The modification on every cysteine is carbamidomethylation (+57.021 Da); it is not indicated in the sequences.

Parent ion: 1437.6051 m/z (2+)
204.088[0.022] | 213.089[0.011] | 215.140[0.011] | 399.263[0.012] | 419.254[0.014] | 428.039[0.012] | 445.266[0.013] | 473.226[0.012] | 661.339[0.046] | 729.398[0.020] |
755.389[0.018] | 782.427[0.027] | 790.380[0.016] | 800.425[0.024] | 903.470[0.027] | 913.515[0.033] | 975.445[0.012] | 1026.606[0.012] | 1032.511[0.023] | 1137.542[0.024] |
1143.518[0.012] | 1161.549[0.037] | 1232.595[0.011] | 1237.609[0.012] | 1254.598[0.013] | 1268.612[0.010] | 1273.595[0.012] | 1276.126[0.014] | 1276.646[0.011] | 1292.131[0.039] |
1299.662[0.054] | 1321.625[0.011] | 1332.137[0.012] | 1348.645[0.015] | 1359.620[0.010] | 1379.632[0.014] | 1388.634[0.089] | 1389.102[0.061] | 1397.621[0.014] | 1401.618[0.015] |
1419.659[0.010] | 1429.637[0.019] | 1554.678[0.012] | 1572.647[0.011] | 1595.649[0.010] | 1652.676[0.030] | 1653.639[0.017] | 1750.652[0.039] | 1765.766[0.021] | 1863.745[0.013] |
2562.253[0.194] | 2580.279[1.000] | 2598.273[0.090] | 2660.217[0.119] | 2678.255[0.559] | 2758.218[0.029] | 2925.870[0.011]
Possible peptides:
1) TLLAMQAALLGS(ph)S(ph)S(ph)EEELESENRR (0.95)
Formula: C108H187N32O51P3S; Monoisotopic mass: 2873.1957 Da; Mass error: -0.0 ppm; Bonds covered: 12 of 23; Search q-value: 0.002; From protein: DNA excision repair protein ERCC-5 (ERCC5, P28715); Protein positions: 344-367; Measured neutral mass: 2873.196 Da
Peak labels: b2 (215.14), b4 (399.26), y3 (445.27), y5 (661.34), b7 (729.40), b8-H2O (782.43), y6 (790.38), b8 (800.43), y7 (903.47), b9 (913.52), b10 (1026.61), y8 (1032.51), y9-H2O (1143.52), y9 (1161.55), b12-H2O (1232.60), y11-H3PO4 (1359.62), precursor-H3PO4^2+ (1388.63), y14-H3PO4 (1750.65), y15-H3PO4 (1863.75)

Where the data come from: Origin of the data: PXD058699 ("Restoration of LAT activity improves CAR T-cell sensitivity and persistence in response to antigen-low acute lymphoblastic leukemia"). This sample is of Homo sapiens origin. The digest was prepared with trypsin. MS instrument: Q Exactive HF-X. Fragment m/z values are singly charged equivalents where a charge could be assigned, and as recorded otherwise.